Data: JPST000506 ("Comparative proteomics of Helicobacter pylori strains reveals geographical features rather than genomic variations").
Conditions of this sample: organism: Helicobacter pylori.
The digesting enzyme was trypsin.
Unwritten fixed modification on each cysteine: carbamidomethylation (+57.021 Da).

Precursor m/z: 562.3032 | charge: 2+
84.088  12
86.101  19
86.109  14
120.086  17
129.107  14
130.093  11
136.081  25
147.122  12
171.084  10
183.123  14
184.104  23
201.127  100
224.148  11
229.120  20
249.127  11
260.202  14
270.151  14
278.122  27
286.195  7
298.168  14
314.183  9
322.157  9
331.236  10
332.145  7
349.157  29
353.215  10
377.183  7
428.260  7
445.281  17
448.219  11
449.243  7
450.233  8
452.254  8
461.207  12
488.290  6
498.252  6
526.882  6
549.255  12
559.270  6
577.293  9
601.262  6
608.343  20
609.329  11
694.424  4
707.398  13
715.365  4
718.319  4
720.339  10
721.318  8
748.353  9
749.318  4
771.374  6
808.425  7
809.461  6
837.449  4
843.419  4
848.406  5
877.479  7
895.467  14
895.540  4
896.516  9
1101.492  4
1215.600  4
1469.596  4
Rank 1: DLSTVYNALK
Chance of being right: 99%
PTMs: none | Formula: C50H82N12O17 | Calculated monoisotopic mass: 1122.5921 Da | Error: -0.2 ppm | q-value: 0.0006 | Protein: Tryptophan synthase beta chain (trpB, P56142) | Residues: 380-389 | Taxon: Helicobacter pylori | Precursor neutral mass: 1122.592 Da | Residues whose order the peaks leave open: D1-L2, L9-K10
Identified fragments: y2 260.202, y3 331.236, y4 445.281, y5 608.343, y6 707.398, y7 808.425, y8 895.467, b2 229.120, y4-NH3 428.260, y8-H2O 877.479, b5-H2O 498.252, a2 201.127, internal YNA 349.157, internal VYN 377.183, internal VYNA 448.219